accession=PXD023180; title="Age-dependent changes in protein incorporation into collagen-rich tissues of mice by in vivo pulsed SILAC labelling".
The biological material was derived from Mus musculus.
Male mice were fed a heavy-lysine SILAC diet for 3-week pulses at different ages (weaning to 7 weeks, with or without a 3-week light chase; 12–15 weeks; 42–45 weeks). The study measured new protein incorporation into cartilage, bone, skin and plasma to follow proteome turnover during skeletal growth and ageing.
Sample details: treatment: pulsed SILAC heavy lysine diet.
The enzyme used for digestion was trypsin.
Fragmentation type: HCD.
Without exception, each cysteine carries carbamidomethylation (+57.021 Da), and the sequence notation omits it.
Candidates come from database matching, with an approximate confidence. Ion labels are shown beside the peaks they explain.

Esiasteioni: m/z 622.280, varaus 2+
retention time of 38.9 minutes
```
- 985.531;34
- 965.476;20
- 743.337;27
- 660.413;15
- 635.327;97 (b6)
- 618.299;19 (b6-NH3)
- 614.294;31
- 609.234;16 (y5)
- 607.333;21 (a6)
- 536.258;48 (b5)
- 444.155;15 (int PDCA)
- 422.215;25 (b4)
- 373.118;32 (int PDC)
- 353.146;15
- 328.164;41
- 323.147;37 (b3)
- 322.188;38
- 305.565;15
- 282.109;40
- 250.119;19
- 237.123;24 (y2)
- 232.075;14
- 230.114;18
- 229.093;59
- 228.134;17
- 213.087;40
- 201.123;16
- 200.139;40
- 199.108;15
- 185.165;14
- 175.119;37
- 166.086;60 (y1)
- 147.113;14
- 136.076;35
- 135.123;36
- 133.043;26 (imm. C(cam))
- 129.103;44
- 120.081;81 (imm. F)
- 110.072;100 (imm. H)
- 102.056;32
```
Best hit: ANHVNVPDCAF, high
Chemical formula: C53H78N16O17S
Calculated monoisotopic mass: 1242.5452 Da
Cleavages seen: 6 of 10
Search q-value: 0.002
Protein match: Titin (Ttn, A2ASS6)
Residues: 22112-22122
Precursor neutral mass: 1242.545 Da
Order not fixed by the main ion series: A1-H3, P7-C9